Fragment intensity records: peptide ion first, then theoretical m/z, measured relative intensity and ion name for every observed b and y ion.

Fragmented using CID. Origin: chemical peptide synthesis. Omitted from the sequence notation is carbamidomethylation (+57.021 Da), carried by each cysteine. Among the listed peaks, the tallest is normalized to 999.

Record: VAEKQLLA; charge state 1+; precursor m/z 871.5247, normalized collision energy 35
428.25 40 b4
556.31 140 b5
572.38 40 y5
669.39 360 b6
701.42 30 y6
782.48 999 b7

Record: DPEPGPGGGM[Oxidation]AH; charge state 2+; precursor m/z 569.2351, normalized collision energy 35
213.09 100 b2
227.11 10 y2
321.64 40 y7^2
342.13 330 b3
350.15 70 y8^2
374.15 20 y3
398.67 280 y9^2
431.17 40 y4
439.18 10 b4
463.20 110 y10^2
488.19 70 y5
496.20 80 b5
511.72 40 y11^2
545.21 90 y6
642.27 80 y7
699.29 70 y8
796.34 999 y9
911.36 10 b10
925.38 20 y10
982.39 30 b11

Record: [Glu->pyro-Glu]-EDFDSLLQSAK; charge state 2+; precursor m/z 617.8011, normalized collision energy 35
218.15 60 y2
305.18 440 y3
373.72 20 y7^2
374.13 80 b3
431.24 30 y8^2
433.24 719 y4
489.16 310 b4
504.77 150 y9^2
546.32 999 y5
562.29 60 y10^2
576.19 380 b5
659.41 220 y6
689.28 380 b6
746.44 320 y7
802.36 779 b7
861.47 140 y8
930.42 130 b8
1017.45 100 b9
1088.49 50 b10

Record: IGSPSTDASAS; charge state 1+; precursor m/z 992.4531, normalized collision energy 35
355.20 13 b4
442.23 13 b5
551.23 27 y6
658.30 173 b7
729.34 320 b8
735.32 999 y8
816.37 266 b9
822.35 346 y9
879.37 40 y10
887.41 799 b10

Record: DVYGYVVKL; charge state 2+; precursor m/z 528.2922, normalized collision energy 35
215.10 330 b2
260.20 330 y2
359.27 100 y3
378.17 90 b3
421.24 290 y7^2
435.19 60 b4
458.33 120 y4
462.74 999 b8^2
470.78 10 y8^2
598.25 160 b5
621.40 70 y5
678.42 290 y6
697.32 170 b6
796.39 889 b7
841.48 919 y7
924.48 420 b8